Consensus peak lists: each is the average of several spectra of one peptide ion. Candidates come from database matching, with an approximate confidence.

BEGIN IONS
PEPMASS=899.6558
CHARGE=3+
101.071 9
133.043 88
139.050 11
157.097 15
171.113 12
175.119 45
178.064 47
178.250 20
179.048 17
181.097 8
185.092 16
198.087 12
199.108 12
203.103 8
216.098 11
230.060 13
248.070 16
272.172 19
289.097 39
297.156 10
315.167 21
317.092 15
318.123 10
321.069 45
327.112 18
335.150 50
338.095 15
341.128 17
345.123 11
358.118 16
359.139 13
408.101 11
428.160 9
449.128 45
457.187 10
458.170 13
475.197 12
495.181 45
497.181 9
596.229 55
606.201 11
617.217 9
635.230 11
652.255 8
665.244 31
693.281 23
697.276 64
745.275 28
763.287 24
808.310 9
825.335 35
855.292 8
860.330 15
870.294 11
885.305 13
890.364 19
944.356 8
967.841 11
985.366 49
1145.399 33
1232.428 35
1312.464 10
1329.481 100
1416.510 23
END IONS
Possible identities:
- QSVC[Carbamidomethyl]C[Carbamidomethyl]QPTC[Carbamidomethyl]C[Carbamidomethyl]SPSC[Carbamidomethyl]C[Carbamidomethyl]QTTC[Carbamidomethyl]C[Carbamidomethyl]R - 0.99
Mods: carbamidomethylation on C4, carbamidomethylation on C5, carbamidomethylation on C9, carbamidomethylation on C10, carbamidomethylation on C14, carbamidomethylation on C15, carbamidomethylation on C19 and carbamidomethylation on C20
Formula: C97H161N35O39S8
Calculated mass: 2695.9457 Da
Protein: Keratin-associated protein 4-2 (KRTAP4-2, Q9BYR5)
Matched peaks: y1 = 175.119 | y2 = 335.150 | y3 = 495.181 | y4 = 596.229 | y5 = 697.276 | y6 = 825.335 | y7 = 985.366 | y8 = 1145.399 | y9 = 1232.428 | y10 = 1329.481 | y10^2 = 665.244 | y11 = 1416.510 | y15^2 = 967.841 | b2 = 216.098 | b3 = 315.167 | b4 = 475.197 | b5 = 635.230 | b6 = 763.287 | y2-NH3 = 318.123 | y6-NH3 = 808.310 | y10-NH3 = 1312.464 | b2-H2O = 198.087 | b3-H2O = 297.156 | b4-H2O = 457.187 | b4-NH3 = 458.170 | b5-H2O = 617.217 | b6-H2O = 745.275 | b8-NH3 = 944.356 | a1 = 101.071 | SP-CO internal = 157.097 | PT-CO internal = 171.113 | PT-H2O internal = 181.097 | SP internal = 185.092 | PT internal = 199.108 | TT internal = 203.103 | C[Carbamidomethyl]S-H2O internal = 230.060 | C[Carbamidomethyl]S internal = 248.070 | C[Carbamidomethyl]Q internal = 289.097 | C[Carbamidomethyl]C[Carbamidomethyl] internal = 321.069 | C[Carbamidomethyl]SP-H2O internal = 327.112 | PTC[Carbamidomethyl]-H2O internal = 341.128 | C[Carbamidomethyl]SP internal = 345.123 | PTC[Carbamidomethyl] internal = 359.139 | C[Carbamidomethyl]C[Carbamidomethyl]S internal = 408.101 | C[Carbamidomethyl]C[Carbamidomethyl]Q internal = 449.128 | PTC[Carbamidomethyl]C[Carbamidomethyl]S internal = 606.201 | Imm-C(cam) = 133.043

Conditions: Sample origin: Homo sapiens. The technique used to fragment the peptides was HCD.